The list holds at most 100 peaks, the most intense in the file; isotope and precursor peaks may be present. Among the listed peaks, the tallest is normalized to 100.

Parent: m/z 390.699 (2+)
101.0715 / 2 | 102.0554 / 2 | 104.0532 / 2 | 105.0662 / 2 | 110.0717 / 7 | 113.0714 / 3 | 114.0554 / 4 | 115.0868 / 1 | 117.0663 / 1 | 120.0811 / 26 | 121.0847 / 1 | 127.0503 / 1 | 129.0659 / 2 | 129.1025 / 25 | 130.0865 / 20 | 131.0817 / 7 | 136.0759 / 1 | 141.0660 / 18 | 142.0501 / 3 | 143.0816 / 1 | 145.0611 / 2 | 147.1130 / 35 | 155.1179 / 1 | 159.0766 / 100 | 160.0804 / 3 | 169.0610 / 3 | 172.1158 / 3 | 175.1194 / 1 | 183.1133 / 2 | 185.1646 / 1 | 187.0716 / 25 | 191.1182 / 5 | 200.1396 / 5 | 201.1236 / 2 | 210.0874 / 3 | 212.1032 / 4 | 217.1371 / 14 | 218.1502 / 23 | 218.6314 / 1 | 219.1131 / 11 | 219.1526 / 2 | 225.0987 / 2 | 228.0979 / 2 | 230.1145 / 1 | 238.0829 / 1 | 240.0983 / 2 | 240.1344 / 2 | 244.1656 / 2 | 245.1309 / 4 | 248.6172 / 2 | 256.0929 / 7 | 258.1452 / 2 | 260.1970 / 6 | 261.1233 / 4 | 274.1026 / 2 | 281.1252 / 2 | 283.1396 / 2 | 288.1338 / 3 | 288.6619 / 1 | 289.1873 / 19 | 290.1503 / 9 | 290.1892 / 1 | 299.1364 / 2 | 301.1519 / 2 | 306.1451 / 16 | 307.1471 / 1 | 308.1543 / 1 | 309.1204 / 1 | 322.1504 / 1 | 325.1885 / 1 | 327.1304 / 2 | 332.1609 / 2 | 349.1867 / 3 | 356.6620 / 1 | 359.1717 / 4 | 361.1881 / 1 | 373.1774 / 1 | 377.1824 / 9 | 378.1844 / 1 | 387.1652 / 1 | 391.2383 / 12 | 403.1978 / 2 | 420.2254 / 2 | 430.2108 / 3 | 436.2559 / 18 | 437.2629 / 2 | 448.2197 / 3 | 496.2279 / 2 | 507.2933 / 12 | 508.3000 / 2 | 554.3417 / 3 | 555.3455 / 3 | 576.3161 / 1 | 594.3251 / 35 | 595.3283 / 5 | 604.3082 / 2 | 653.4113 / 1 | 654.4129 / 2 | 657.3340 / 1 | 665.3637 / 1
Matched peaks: y1 147.1130, y2 218.1502, y3 289.1873, y4 436.2559, y4++ 218.6314, y5 507.2933, y6 594.3251, y7 665.3637, b2 187.0716, b3 274.1026, y1-H2O 129.1025, y1-NH3 130.0865, y2-H2O 200.1396, y2-NH3 201.1236, y6-H2O 576.3161, y6-H2O++ 288.6619, b2-H2O 169.0610, b3-H2O 256.0929, b4-H2O 327.1304, a2 159.0766, int. AA-CO 115.0868, int. AA 143.0816, int. AF-CO 191.1182, int. ASA-H2O 212.1032, int. AF 219.1131, int. ASA 230.1145, int. SAF-H2O 288.1338, int. AFA 290.1503, int. SAF 306.1451, int. AFAA 361.1881, int. ASAF 377.1824, immonium F 120.0811, immonium F isotope 121.0847, a2 isotope 160.0804, y2 isotope 219.1526, y3 isotope 290.1892, int. SAF isotope 307.1471, int. ASAF isotope 378.1844, y4 isotope 437.2629, y5 isotope 508.3000, y6 isotope 595.3283
Match: DASAFAAK
Estimated probability: 0.99
Mods: none; Cleavages seen: 7 of 7; Species: Homo sapiens

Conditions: The sample material stems from Homo sapiens. Experimental condition: method: Q Exactive, LC-MS/MS. Digestion protease: trypsin. The peptide ions were fragmented by HCD.